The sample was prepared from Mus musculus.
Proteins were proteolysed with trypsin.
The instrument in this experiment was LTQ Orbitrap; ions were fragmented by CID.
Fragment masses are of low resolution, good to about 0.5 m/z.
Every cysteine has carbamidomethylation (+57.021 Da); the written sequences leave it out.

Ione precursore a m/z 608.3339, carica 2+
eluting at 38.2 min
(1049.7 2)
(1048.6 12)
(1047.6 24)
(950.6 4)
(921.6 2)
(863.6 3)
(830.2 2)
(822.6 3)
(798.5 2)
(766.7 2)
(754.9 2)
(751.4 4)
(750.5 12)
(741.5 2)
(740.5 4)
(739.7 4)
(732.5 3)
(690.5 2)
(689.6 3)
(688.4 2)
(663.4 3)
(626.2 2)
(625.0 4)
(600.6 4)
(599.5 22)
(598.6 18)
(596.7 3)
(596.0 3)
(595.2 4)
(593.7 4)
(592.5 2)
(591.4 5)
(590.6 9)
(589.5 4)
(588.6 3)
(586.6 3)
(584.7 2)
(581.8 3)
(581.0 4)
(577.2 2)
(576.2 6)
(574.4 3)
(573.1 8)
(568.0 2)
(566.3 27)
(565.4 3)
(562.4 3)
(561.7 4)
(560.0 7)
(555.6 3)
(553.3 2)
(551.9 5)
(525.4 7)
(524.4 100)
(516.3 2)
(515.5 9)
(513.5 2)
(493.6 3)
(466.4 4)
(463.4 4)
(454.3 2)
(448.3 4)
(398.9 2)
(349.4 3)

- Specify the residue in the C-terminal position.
  Lysine (K).

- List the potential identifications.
  PAPSISSISQTK
Certainty: almost certain, 99%
Other possibilities: nothing close

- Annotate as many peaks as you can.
  524.4 = y10²⁺; 1047.6 = y10; 599.5 = precursor-H2O²⁺; 1048.6 = y10 isotope; 750.5 = y7; 515.5 = y10-H2O²⁺; 463.4 = y4; 448.3 = b5-H2O; 466.4 = b5; 751.4 = y7 isotope; 663.4 = y6; 822.6 = b9-H2O; 863.6 = y8; 732.5 = y7-H2O

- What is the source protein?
  Neurobeachin (Nbea, Q9EPN1), residues 1718 to 1729.